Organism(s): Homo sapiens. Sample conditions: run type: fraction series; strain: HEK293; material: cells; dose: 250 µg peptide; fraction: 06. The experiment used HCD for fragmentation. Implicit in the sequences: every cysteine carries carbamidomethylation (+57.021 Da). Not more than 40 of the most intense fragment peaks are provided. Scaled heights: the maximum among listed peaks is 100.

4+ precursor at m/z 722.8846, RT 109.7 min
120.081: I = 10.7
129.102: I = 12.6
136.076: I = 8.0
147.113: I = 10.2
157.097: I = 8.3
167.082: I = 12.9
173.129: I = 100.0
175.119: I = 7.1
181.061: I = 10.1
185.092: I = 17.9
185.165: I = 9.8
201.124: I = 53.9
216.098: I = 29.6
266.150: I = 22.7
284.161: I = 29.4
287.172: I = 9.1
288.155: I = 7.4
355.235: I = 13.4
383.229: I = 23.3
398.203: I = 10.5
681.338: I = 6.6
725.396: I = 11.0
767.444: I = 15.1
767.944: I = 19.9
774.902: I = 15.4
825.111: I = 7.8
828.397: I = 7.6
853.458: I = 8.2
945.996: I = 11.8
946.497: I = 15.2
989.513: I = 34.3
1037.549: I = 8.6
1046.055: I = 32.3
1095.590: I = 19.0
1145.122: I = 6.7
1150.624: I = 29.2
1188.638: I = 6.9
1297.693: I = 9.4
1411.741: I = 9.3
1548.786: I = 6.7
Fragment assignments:
173.129  a2
201.124  b2
989.513  y18++
1046.055  y19++
216.098  internal-SQ
284.161  internal-PSV
1150.624  y10
383.229  internal-PSVV
266.150  internal-PSV-H2O
1095.590  y20++
185.092  internal-PS
774.902  y13++
946.497  y17++ isotope
167.082  internal-PS-H2O
129.102  y1-H2O
945.996  y17++
725.396  y6
120.081  Imm-F
398.203  b4-H2O
147.113  y1
1297.693  y11
1411.741  y12
157.097  internal-PS-CO
853.458  y7
825.111  y23+++
288.155  b3
1188.638  y22++
1548.786  y13
1145.122  y21++
Assignment: SLSQPSVVLSGTAIHNFPTVQHQELAK
ID confidence: high, 99%
Mods: none
Elemental formula: C128H206N36O40
Calculated mass: 2887.5192 Da
Precursor mass error: -3.4 ppm
Source protein: Protein PRRC2C (PRRC2C, Q9Y520)
Protein positions: 2477-2503
Taxon: Homo sapiens
Neutral mass: 2887.509 Da
Order taken from the database: S1-L2, G11-I14, P18-V20, H22-A26